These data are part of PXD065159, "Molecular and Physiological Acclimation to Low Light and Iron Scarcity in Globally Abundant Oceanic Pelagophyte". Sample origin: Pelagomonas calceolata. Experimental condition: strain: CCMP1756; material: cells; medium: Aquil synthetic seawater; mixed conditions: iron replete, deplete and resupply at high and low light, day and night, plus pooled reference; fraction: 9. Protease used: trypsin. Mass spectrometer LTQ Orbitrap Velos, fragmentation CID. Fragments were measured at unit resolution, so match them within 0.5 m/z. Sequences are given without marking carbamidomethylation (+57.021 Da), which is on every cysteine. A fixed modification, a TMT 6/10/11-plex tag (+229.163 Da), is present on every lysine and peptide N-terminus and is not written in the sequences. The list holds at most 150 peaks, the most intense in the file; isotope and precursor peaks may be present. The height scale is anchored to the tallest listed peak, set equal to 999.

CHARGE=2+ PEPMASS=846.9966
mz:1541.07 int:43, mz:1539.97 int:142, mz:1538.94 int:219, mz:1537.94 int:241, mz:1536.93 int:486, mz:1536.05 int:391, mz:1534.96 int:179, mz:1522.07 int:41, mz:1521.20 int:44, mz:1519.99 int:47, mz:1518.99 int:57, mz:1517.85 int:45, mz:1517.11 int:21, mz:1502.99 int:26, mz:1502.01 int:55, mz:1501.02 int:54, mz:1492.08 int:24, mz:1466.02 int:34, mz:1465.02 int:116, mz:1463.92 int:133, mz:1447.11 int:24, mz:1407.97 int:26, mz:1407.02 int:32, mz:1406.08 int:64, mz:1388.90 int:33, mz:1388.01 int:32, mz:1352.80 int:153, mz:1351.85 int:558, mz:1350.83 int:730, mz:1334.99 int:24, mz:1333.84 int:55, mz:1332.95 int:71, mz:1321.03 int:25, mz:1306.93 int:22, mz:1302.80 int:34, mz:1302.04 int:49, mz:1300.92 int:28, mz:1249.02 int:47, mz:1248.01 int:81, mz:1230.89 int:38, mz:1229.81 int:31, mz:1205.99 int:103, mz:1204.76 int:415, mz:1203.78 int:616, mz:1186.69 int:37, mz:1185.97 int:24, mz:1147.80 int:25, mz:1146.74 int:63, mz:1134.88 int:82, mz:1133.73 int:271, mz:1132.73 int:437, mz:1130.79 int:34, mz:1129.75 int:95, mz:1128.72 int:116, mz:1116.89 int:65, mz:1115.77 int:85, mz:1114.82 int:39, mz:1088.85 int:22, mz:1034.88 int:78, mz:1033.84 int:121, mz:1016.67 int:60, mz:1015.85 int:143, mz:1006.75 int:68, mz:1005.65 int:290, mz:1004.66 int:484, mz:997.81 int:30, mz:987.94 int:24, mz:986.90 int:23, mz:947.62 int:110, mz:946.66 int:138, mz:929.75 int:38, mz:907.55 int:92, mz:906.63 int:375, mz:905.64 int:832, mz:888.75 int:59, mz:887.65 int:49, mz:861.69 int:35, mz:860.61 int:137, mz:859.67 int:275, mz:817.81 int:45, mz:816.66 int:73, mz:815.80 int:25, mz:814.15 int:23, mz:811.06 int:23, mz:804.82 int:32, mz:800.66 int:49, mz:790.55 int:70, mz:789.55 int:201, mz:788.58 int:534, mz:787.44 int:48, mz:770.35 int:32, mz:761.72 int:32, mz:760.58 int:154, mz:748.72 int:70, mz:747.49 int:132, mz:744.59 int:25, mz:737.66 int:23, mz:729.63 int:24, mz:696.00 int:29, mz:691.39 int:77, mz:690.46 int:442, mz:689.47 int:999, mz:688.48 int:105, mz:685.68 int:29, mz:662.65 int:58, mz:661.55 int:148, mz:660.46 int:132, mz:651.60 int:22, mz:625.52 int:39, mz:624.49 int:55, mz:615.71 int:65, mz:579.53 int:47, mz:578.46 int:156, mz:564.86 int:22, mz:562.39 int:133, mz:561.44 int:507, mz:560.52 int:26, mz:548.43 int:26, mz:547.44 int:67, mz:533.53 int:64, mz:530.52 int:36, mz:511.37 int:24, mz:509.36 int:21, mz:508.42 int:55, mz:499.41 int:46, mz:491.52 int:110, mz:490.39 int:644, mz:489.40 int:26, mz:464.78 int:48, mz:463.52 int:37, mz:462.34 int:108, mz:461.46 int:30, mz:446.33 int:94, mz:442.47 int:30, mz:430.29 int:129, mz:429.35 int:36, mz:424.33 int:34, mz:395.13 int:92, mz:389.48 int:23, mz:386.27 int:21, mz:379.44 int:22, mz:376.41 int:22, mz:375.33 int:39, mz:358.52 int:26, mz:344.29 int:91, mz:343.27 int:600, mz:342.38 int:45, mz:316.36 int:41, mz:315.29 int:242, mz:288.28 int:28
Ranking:
1. LFAQVASSLTASLR: almost certain, 99%
PTMs: only the fixed ones
Elemental formula: C73[13C]4H130N19[15N]O22
Error: +0.8 ppm
Matched intensity: 65%
Bond coverage: 13 of 13
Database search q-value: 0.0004
Precursor neutral mass: 1691.979 Da
Peaks accounted for:
288.28 → y2
315.29 → a1
343.27 → b1
375.33 → y3
429.35 → y4-NH3
446.33 → y4
462.34 → a2
490.39 → b2
491.52 → b2 isotope
533.53 → a3
547.44 → y5
548.43 → y5 isotope
561.44 → b3
562.39 → b3 isotope
660.46 → y6
661.55 → a4
689.47 → b4
690.46 → b4 isotope
747.49 → y7
760.58 → a5
788.58 → b5
789.55 → b5 isotope
859.67 → b6
860.61 → b6 isotope
887.65 → y9-H2O
905.64 → y9
906.63 → y9 isotope
946.66 → b7
1004.66 → y10
1005.65 → y10 isotope
1115.77 → y11-NH3
1116.89 → y11-NH3 isotope
1128.72 → b9-H2O
1132.73 → y11
1133.73 → y11 isotope
1146.74 → b9
1147.80 → b9 isotope
1186.69 → y12-NH3
1203.78 → y12
1204.76 → y12 isotope
1229.81 → b10-H2O
1300.92 → b11-H2O
1350.83 → y13
1351.85 → y13 isotope
1388.90 → b12-NH3
1501.02 → b13-H2O
1502.01 → b13-NH3
1502.99 → b13-NH3 isotope
1518.99 → b13
1519.99 → b13 isotope